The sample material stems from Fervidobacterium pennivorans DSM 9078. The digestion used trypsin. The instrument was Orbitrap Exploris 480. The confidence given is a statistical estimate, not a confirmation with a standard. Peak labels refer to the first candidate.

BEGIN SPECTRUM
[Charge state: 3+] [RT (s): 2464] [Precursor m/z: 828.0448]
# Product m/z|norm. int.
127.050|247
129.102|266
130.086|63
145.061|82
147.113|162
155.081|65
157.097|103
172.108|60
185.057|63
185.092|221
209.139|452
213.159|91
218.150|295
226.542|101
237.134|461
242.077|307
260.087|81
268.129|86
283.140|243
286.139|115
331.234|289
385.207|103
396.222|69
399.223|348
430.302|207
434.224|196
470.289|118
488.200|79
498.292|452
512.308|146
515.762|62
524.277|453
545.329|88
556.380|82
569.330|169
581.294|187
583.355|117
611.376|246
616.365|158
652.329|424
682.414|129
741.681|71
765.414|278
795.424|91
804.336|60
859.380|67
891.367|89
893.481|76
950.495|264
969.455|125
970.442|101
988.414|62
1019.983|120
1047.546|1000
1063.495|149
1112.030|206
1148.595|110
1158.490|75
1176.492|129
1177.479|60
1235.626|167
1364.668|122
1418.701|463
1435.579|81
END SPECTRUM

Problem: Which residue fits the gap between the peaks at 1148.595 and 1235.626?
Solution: The spacing comes out at 87.031. That corresponds to serine (S), residue mass 87.032.

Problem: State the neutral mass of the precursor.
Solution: 2481.113 Da, from (m/z − 1.00728) × 3.

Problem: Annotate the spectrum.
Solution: 147.11 y1+ +K | 218.15 y2+ +A | 434.22 y4+ +SE | 581.29 y5+ +F | 652.33 y6+ +A | 765.41 y7+ +I | 950.50 y9+ +GQ | 1047.55 y10+ +P | 524.28 y10++ | 1148.60 y11+ +T | 1235.63 y12+ +S | 1364.67 y13+ +E | 969.46 y18++ | 1019.98 y19++ +T | 1063.50 y20++ +S | 1112.03 y21++ +P | 741.68 y21+++ | 145.06 b2+ +GS | 260.09 b3+ +D | 1435.58 b14+ | 129.10 y1-H2O+ | 130.09 y1-NH3+ | 515.76 y10-NH3++ | 127.05 b2-H2O+ | 242.08 b3-H2O+ | 155.08 int. PG | 157.10 int. PS-CO | 185.09 int. PS | 268.13 int. PST-H2O | 283.14 int. PGQ | 286.14 int. PST | 396.22 int. PGQI | 488.20 int. PSTSD

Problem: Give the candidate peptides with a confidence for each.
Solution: GSDPSTSDENKESTPGQIAFSEAK
ID confidence: firm, 99%